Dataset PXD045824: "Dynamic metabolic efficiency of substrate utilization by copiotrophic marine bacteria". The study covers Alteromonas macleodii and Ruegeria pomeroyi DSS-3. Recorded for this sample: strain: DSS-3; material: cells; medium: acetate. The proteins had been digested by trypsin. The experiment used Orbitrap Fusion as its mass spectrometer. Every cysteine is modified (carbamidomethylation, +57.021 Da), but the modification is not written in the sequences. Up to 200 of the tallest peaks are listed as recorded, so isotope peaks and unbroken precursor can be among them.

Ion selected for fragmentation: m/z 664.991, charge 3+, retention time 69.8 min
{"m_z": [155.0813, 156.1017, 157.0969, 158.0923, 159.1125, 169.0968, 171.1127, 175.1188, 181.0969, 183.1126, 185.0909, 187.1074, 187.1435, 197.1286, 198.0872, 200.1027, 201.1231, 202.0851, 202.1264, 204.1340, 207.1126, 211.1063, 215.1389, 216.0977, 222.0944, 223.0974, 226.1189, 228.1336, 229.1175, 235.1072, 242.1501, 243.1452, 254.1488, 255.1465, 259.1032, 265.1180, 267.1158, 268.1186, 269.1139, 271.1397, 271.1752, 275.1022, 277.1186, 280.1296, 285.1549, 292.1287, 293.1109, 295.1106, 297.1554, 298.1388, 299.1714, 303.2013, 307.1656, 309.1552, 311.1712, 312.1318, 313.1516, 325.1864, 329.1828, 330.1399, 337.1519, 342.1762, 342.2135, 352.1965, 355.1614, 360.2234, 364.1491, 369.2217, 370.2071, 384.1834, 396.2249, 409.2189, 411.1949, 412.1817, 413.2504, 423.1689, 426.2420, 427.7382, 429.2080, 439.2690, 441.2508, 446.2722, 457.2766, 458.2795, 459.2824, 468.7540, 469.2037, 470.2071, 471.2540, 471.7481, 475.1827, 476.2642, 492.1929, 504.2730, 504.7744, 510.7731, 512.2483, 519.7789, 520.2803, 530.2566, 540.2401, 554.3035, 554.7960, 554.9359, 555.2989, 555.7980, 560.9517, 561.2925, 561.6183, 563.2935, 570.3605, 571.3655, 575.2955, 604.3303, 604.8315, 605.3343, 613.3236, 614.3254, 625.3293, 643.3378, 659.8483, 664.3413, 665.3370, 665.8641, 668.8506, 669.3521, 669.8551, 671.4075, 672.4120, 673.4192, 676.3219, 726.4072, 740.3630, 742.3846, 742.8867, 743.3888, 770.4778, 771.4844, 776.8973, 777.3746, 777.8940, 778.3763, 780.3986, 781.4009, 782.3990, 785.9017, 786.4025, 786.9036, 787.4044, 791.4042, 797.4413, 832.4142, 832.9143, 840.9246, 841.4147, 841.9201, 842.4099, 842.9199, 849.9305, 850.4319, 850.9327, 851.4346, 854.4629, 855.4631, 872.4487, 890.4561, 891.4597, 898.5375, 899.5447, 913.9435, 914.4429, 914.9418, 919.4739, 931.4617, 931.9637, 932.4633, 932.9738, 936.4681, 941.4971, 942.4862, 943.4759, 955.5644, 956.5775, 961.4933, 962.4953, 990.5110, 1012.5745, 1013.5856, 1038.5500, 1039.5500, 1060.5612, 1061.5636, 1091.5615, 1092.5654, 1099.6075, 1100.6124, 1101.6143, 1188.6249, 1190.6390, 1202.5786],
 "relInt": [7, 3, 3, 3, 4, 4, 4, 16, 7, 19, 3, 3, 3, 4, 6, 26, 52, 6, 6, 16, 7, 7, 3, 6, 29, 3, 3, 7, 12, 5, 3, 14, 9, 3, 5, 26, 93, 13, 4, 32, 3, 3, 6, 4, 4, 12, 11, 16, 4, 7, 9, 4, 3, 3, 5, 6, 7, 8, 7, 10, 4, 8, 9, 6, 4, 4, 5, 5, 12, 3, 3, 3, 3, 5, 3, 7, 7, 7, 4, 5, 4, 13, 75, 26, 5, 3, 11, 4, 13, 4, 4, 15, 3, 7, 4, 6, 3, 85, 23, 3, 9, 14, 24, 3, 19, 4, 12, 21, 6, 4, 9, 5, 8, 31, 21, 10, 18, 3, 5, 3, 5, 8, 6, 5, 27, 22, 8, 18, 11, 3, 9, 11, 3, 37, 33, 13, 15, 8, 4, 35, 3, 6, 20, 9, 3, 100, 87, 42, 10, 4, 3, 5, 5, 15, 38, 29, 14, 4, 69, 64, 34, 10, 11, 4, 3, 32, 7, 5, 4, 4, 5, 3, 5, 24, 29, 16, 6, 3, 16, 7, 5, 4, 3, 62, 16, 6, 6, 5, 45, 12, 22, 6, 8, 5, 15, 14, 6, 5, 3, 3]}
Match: MYQSFEVTARPEQGPPR (firm)
Modifications: none | Chemical formula: C87H133N25O27S | Matched intensity: 44% | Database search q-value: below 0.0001 | Organism: Ruegeria pomeroyi | Measured neutral mass: 1991.951 Da | Stretches of unproven order: none
What each peak is:
mz,ion
158.0923,y1-NH3
175.1188,y1
255.1465,y2-NH3
267.1158,a2
268.1186,a2 isotope
295.1106,b2
337.1519,int. PEQ-H2O
342.1762,y6²⁺
352.1965,y3-NH3
355.1614,int. PEQ
364.1491,int. SFE
369.2217,y3
409.2189,y4-NH3
412.1817,int. PEQG
423.1689,b3
426.2420,y4
468.7540,y8²⁺
492.1929,b4-H2O
504.2730,y9²⁺
504.7744,y9²⁺ isotope
554.3035,y5
554.7960,y10²⁺
555.2989,y10²⁺ isotope
555.7980,y10²⁺ 2nd isotope
604.3303,y11²⁺
604.8315,y11²⁺ isotope
605.3343,y11²⁺ 2nd isotope
659.8483,y12-H2O²⁺
668.8506,y12²⁺
669.3521,y12²⁺ isotope
669.8551,y12²⁺ 2nd isotope
742.3846,y13²⁺
742.8867,y13²⁺ isotope
743.3888,y13²⁺ 2nd isotope
776.8973,y14-H2O²⁺
780.3986,y7
781.4009,y7 isotope
782.3990,y7 2nd isotope
785.9017,y14²⁺
786.4025,y14²⁺ isotope
786.9036,y14²⁺ 2nd isotope
787.4044,y14²⁺ 3rd isotope
840.9246,y15-H2O²⁺
841.4147,y15-NH3²⁺
841.9201,y15-NH3²⁺ isotope
849.9305,y15²⁺
850.4319,y15²⁺ isotope
850.9327,y15²⁺ 2nd isotope
851.4346,y15²⁺ 3rd isotope
919.4739,y8-NH3
931.4617,y16²⁺
931.9637,y16²⁺ isotope
932.4633,y16²⁺ 2nd isotope
990.5110,y9-NH3
1091.5615,y10-NH3
1092.5654,y10-NH3 isotope
Likely also present: EVSGGGAVTLPGVGK [z=2] - y2 204.1340, b2 229.1175, y3 303.2013, y4 360.2234, y5 457.2766, y6 570.3605, y7 671.4075, y8 770.4778, y10 898.5375, y12 1012.5745, y13 1099.6075